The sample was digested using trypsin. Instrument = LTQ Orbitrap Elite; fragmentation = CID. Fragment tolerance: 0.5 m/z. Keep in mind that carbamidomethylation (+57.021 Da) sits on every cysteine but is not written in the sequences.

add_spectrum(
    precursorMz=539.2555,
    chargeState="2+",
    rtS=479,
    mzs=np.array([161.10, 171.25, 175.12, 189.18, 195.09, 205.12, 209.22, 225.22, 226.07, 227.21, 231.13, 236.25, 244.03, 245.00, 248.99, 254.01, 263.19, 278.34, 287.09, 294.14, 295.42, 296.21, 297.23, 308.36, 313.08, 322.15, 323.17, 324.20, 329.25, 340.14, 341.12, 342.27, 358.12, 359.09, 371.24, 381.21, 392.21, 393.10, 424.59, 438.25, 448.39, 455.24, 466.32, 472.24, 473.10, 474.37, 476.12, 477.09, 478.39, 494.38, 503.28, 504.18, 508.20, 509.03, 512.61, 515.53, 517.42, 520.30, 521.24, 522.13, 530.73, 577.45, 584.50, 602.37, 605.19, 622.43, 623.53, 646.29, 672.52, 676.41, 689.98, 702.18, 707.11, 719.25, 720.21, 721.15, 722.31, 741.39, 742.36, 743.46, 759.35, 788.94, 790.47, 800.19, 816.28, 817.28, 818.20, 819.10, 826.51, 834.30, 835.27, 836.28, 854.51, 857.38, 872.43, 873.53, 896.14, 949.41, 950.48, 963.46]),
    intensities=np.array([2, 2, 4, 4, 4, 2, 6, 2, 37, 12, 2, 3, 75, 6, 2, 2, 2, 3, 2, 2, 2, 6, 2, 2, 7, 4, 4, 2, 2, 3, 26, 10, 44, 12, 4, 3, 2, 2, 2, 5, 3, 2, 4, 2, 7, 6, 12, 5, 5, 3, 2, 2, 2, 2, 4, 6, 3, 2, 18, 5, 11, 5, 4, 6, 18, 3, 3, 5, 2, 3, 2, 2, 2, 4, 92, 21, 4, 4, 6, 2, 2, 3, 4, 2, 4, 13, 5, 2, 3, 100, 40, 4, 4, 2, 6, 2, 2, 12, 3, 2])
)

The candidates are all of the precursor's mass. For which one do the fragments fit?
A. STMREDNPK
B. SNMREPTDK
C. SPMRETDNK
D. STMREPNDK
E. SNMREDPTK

Option A, STMREDNPK. Matches among the b and y ions: 10 for A, 6 for B, 7 for C, 8 for D and 4 for E.

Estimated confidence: firm
Identified fragments:
- 834.30: b7
- 720.21: b6
- 244.03: y2
- 358.12: y3
- 835.27: b7 M+1
- 226.07: y2-H2O
- 341.12: y3-NH3
- 721.15: b6 M+1
- 605.19: b5
- 817.28: b7-NH3
- 359.09: y3 M+1
- 476.12: b4
- 473.10: y4
- 477.09: b4 M+1
- 818.20: b7-NH3 M+1
- 816.28: b7-H2O
- 340.14: y3-H2O
- 702.18: b6-H2O
- 455.24: y4-H2O
- 161.10: a2